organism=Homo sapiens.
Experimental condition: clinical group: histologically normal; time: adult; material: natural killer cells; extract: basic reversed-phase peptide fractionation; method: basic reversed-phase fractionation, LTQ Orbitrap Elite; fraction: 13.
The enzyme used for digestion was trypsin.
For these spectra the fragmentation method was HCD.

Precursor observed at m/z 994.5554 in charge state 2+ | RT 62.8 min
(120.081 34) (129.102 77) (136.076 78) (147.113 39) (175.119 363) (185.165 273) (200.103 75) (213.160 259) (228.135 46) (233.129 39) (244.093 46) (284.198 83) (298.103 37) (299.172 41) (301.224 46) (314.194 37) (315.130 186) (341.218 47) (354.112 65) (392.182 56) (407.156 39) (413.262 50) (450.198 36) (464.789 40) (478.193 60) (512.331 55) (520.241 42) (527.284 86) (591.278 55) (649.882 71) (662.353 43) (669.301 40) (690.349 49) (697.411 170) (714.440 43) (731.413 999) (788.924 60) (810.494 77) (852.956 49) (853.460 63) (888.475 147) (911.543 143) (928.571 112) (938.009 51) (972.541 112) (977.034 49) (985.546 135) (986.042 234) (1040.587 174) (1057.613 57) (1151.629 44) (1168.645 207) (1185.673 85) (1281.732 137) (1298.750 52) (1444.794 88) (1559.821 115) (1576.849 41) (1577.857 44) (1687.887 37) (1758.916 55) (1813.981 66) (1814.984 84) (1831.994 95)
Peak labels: {"731.41": "y12^2", "175.12": "y1", "185.17": "a2", "213.16": "b2", "986.04": "parent-NH3^2", "1168.65": "y10-NH3", "315.13": "int. AQD", "1040.59": "y9-NH3", "697.41": "y6-NH3", "888.48": "y15^2", "911.54": "y8-NH3", "1281.73": "y11-NH3", "985.55": "parent-H2O^2", "1559.82": "y13-NH3", "928.57": "y8", "1444.79": "y12-NH3", "527.28": "b5", "1185.67": "y10", "1814.98": "b16 isotope", "284.20": "b3", "136.08": "Imm-Y", "810.49": "y7-NH3", "200.10": "int. AQ", "649.88": "y11^2", "1813.98": "b16", "853.46": "y14^2 isotope", "478.19": "int. AQDY", "788.92": "y13^2", "1057.61": "y9", "392.18": "int. DYL", "512.33": "y4-NH3", "1758.92": "y15-NH3", "1298.75": "y11", "938.01": "y16^2", "413.26": "y3-NH3", "690.35": "b6", "852.96": "y14^2", "244.09": "int. QD", "228.14": "int. QV", "1577.86": "y13 isotope", "714.44": "y6", "662.35": "a6", "520.24": "int. QDYL", "1576.85": "y13", "299.17": "int. VAQ", "464.79": "y8^2", "407.16": "int. QDY", "314.19": "y2-NH3", "1687.89": "y14-NH3"}
Top candidate: LVAQDYLQETLGQVVRR (0.99)
Mods: none; Error: +5.6 ppm; Share of listed intensity explained: 87%; Backbone bonds with an ion: 11 of 16; Organism: Homo sapiens; Observed mass: 1987.096 Da